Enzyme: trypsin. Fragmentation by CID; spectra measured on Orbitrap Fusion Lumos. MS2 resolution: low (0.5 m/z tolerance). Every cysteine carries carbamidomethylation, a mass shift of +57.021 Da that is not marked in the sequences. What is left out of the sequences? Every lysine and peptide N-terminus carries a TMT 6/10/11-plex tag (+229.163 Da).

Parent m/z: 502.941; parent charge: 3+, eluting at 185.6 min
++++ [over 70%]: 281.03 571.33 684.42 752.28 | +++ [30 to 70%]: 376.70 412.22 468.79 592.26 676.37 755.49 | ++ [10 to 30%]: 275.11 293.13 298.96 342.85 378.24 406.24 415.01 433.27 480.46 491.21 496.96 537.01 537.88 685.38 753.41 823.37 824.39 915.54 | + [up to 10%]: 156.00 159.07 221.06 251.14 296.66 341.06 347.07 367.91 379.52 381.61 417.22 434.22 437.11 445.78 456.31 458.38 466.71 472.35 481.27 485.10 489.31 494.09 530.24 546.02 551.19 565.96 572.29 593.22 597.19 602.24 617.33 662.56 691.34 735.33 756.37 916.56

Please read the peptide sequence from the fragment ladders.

The uncharged mass of the precursor at m/z 502.941 (3+) is 1505.801 Da.

Stepping through the y ions from the C-terminus, beginning from water plus a proton (19.018):
y1 156.00: +136.98 = H
y2 293.13: +137.13 = H
y3 406.24: +113.11 = L/I
y4 592.26: +186.02 = W
y5 752.28: +160.02 = C(+57.02)
y6 823.37: +71.09 = A
Delta mass, final y ion to intact peptide (MH+): 683.44 = tentatively K(+229.16) + P, after taking off the terminal +229.16, order unknown

b ions in order from the N-terminus, measured from a proton (1.007):
b2 456.31: +455.30 = tentatively E + P, or L/I + L/I, after taking off the terminal +229.16, order unknown
b3 571.33: +115.02 = D
b4 684.42: +113.09 = L/I
b5 755.49: +71.07 = A
b6 915.54: +160.05 = C(+57.02)

That gives [gap 455.30]DLACWLHH; these steps do not settle the rest. Any L could be I.

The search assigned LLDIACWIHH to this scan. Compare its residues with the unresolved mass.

(tmt)-LL weighs 455.331, for the gap of 455.30.
Whole peptide: calculated 1505.802 Da, measured 1505.801.

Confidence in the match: 0.99
Annotation: 156.00 = y1, 293.13 = y2, 406.24 = y3, 592.26 = y4, 296.66 = y4^2+, 752.28 = y5, 376.70 = y5^2+, 823.37 = y6, 412.22 = y6^2+, 468.79 = y7^2+, 456.31 = b2, 571.33 = b3, 684.42 = b4, 342.85 = b4^2+, 755.49 = b5, 378.24 = b5^2+, 915.54 = b6, 458.38 = b6^2+, 676.37 = b9^2+, 275.11 = y2-H2O or y6^3+, 496.96 = parent-H2O^3+, 159.07 = immonium W, 572.29 = b3 isotope, 593.22 = y4 isotope, 685.38 = b4 isotope, 753.41 = y5 isotope, 756.37 = b5 isotope, 824.39 = y6 isotope, 916.56 = b6 isotope